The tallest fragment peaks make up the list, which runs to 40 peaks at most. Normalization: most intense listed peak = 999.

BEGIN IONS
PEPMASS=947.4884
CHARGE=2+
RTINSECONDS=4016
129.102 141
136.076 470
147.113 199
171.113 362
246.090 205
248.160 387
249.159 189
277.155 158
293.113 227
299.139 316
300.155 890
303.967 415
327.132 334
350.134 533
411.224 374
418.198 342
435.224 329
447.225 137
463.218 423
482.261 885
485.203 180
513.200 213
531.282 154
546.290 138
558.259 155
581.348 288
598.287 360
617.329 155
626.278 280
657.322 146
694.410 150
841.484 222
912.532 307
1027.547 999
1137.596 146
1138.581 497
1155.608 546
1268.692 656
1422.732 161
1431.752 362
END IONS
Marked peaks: y1 = 147.11 | y2 = 248.16 | y3 = 411.22 | y4 = 482.26 | y6 = 694.41 | y7 = 841.48 | y9 = 1027.55 | y10 = 1155.61 | y11 = 1268.69 | y12 = 1431.75 | b2 = 171.11 | b3 = 300.16 | b4 = 463.22 | b5 = 626.28 | y1-18 = 129.10 | y10-18 = 1137.60 | y10-17 = 1138.58 | a4 = 435.22 | a5 = 598.29 | internal YL-28 = 249.16 | internal YL = 277.16 | internal EY = 293.11 | internal YY-28 = 299.14 | internal YY = 327.13 | internal GEY = 350.13 | internal N(deam)AFL = 447.23 | internal GEYY = 513.20 | immonium Y = 136.08
Best hit: LGEYYLQN(deam)AFLVAYTK (confidence 99%)
Mods: deamidation on N8 | Precursor mass error: +3.3 ppm | Share of listed intensity explained: 80% | Bond coverage: 12 of 15 | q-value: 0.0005 | Protein: Alpha-fetoprotein (AFP, P02771) | Precursor neutral mass: 1892.962 Da

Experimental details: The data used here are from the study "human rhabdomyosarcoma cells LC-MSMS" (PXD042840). Species sampled: Homo sapiens. Experimental condition: strain: RD cell line; EV-A71 strain H; material: cells; medium: DMEM with 2% FBS; treatment: EV-A71 infection + vehicle (PBS); dose: MOI 0.01; time: 24 h. Protease used: trypsin. Run on Q Exactive HF, fragmented with HCD.